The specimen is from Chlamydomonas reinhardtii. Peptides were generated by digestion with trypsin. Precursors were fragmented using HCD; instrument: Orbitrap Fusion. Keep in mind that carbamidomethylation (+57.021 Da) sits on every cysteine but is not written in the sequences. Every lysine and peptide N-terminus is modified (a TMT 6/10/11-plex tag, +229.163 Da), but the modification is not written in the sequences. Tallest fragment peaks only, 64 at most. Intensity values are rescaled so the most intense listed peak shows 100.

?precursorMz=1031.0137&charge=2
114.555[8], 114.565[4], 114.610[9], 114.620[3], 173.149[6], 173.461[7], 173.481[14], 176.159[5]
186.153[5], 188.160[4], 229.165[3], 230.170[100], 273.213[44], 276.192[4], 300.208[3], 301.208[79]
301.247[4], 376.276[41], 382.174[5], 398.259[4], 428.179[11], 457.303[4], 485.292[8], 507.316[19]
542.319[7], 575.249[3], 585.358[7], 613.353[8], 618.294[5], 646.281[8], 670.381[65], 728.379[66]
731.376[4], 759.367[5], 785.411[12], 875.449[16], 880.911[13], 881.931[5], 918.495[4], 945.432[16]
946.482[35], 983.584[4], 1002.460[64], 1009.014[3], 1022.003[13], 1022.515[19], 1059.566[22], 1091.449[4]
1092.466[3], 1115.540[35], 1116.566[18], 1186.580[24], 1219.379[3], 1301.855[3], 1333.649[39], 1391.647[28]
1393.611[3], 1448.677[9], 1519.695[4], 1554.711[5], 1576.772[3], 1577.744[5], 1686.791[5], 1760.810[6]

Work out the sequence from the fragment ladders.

In neutral form, the 2+ precursor at m/z 1031.0137 has a mass of 2060.013 Da.

Here is the y series, read from the C-terminus and starting from water plus a proton (19.018):
y1 376.276: +357.258 = K(+229.16)
y2 507.316: +131.040 = M
y3 670.381: +163.065 = Y
y4 785.411: +115.030 = D
y5 945.432: +160.021 = C(+57.02)
y6 1002.460: +57.028 = G
y7 1115.540: +113.080 = L/I
y8 1186.580: +71.040 = A
y9 1333.649: +147.069 = F
y10 1448.677: +115.028 = D
y? 1760.810: +312.133 = an unassigned stretch
Last y ion to MH+: 300.21 = A with the terminal +229.16

b-ion series, N-terminus onward, starting at 1.007 (a proton):
b1 301.208: +300.201 = A with the terminal +229.16
b2 398.259: +97.051 = P
b3 485.292: +87.033 = S
b4 542.319: +57.027 = G
b5 613.353: +71.034 = A
b6 728.379: +115.026 = D
b7 875.449: +147.070 = F
b8 946.482: +71.033 = A
b9 1059.566: +113.084 = L/I
b? 1391.647: +332.081 = an unassigned stretch
b? 1554.711: +163.064 = Y
Gap from the last b ion to MH+ - H2O: 488.30 = a gap (could be K(+229.16) + M, in either order)

The spectrum is assigned to APSGADFALGCDYMK, calculated mass 2060.011 Da. Telling L from I takes more than these masses.

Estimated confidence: 99%
Peaks accounted for: 230.170 = tag ion | 273.213 = a1 | 301.208 = b1 | 376.276 = y1 | 398.259 = b2 | 428.179 = internal-PSGAD | 457.303 = a3 | 485.292 = b3 | 507.316 = y2 | 542.319 = b4 | 575.249 = internal-PSGADF | 585.358 = a5 | 613.353 = b5 | 670.381 = y3 | 728.379 = b6 | 785.411 = y4 | 875.449 = b7 | 880.911 = y14^2 | 945.432 = y5 | 946.482 = b8 | 1002.460 = y6 | 1022.003 = p-H2O^2 | 1059.566 = b9 | 1115.540 = y7 | 1186.580 = y8 | 1333.649 = y9 | 1391.647 = b12 | 1448.677 = y10 | 1554.711 = b13 | 1760.810 = y14